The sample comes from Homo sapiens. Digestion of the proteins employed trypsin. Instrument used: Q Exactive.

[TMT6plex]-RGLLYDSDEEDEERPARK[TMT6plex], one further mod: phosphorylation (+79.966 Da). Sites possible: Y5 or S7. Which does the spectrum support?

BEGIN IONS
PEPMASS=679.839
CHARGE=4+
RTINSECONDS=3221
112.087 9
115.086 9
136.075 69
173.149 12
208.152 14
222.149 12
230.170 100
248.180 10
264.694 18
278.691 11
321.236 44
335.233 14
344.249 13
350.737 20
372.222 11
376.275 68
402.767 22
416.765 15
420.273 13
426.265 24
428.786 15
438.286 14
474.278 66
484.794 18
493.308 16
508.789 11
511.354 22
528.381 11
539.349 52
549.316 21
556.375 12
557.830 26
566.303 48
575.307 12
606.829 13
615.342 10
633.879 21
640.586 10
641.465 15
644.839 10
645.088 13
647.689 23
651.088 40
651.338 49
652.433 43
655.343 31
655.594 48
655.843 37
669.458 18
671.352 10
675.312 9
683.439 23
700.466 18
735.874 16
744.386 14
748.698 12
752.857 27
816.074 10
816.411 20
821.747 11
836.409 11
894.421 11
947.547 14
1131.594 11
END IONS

S7, not Y5, is consistent with b5(2+) at 416.765, b6(2+) at 474.278 and b6 at 947.547. The site is S7: [TMT6plex]-RGLLYDS[Phospho]DEEDEERPARK[TMT6plex].

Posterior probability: 99%
Identified fragments: [(112.087, "imm(R-NH3)"), (136.075, "imm(Y)"), (222.149, "b2(2+)"), (230.170, "cleaved tag"), (278.691, "b3(2+)"), (335.233, "b4(2+)"), (350.737, "y4(2+)"), (372.222, "y7(3+)"), (376.275, "y1"), (416.765, "b5(2+)"), (420.273, "y5-NH3(2+)"), (426.265, "b2-NH3"), (428.786, "y5(2+)"), (474.278, "b6(2+)"), (484.794, "y6-NH3(2+)"), (493.308, "y6(2+)"), (508.789, "b7-H3PO4(2+)"), (528.381, "a3"), (539.349, "b3-NH3"), (549.316, "y7-NH3(2+)"), (556.375, "b3"), (557.830, "y7(2+)"), (566.303, "b8-H3PO4(2+)"), (606.829, "y8-NH3(2+)"), (615.342, "y8(2+)"), (641.465, "a4"), (652.433, "b4-NH3"), (655.343, "p-H3PO4(4+)"), (655.594, "p-H3PO4(4+) 13C"), (655.843, "p-H3PO4(4+) 13C2"), (669.458, "b4"), (671.352, "y9-NH3(2+)"), (683.439, "y4-NH3"), (700.466, "y4"), (735.874, "y10-NH3(2+)"), (744.386, "y10(2+)"), (752.857, "b11-H3PO4(2+)"), (836.409, "y12-H3PO4(2+)"), (947.547, "b6"), (1131.594, "b8-H3PO4")]